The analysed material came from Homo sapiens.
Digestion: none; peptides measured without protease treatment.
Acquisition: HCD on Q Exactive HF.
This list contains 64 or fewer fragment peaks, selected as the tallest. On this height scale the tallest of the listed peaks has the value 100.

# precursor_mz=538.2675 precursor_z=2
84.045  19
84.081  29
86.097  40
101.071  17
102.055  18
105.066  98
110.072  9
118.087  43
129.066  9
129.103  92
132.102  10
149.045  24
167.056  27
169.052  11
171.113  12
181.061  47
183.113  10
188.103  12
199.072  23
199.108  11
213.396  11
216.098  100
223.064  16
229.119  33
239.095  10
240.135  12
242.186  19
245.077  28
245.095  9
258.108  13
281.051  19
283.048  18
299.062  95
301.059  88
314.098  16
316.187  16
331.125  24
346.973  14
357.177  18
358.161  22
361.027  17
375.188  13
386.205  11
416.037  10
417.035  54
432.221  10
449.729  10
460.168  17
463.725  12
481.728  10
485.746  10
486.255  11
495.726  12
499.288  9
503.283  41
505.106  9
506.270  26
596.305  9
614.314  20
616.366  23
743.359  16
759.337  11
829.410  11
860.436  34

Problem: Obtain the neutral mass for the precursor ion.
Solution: Neutral mass: 1074.520 Da; formula: (m/z − 1.00728) × 2.

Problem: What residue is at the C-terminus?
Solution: Valine (V)

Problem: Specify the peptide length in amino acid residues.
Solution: 9 residues long.

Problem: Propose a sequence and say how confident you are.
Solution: SQDEIKQEV
How sure: 0.99

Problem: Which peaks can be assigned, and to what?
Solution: b2 (216.10) | y1 (118.09) | y4 (503.28) | Imm-L/I (86.10) | y7 (860.44) | y2-H2O (229.12) | Imm-K-NH3 (84.08) | b3 (331.13) | y5 (616.37) | b2-NH3 (199.07) | y3-NH3 (358.16) | Imm-E-H2O (84.05) | y3-H2O (357.18) | Imm-E (102.06) | b4 (460.17) | Imm-Q (101.07) | b3-NH3 (314.10) | y3 (375.19) | a2 (188.10) | b7 (829.41) | internal KQE (386.21) | y4-NH3 (486.26) | y8-H2O++ (485.75) | internal EIKQ (499.29)

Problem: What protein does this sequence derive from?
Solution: DNA replication ATP-dependent helicase/nuclease DNA2 (DNA2, P51530), residues 202 to 210.

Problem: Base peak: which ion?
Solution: m/z 216.098 is due to b2, that is, the first 2 residues (SQ), charge 1+.

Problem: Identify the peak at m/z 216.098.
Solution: The ion at m/z 216.098 is b2, corresponding to the first 2 residues (SQ), charge 1+.